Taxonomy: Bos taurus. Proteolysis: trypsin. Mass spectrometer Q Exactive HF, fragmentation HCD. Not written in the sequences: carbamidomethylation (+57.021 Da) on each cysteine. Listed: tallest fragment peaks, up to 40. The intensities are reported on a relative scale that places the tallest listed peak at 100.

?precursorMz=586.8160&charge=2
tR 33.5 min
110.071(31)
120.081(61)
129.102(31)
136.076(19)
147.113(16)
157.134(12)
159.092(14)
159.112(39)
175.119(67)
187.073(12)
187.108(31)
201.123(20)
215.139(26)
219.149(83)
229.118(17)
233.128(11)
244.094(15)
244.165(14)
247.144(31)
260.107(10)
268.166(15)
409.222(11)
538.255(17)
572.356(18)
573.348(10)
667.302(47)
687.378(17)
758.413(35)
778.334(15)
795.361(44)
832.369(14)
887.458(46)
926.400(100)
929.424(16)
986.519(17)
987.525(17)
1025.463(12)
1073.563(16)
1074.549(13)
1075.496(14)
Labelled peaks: 175.12 is y1 +R, 572.36 is y5, 687.38 is y6 +D, 758.41 is y7 +A, 887.46 is y8 +E, 986.52 is y9 +V, 1073.56 is y10 +S, 187.11 is b2 +VS, 268.17 is b3-H2O, 159.11 is a2, 987.53 is y9 isotope
Putative IDs:
  VSVEADINGLR (prob. 0.99)
Chemical formula: C49H85N15O18
Precursor mass error: -1.9 ppm
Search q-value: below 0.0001
Order not shown by the fragments: I7-L10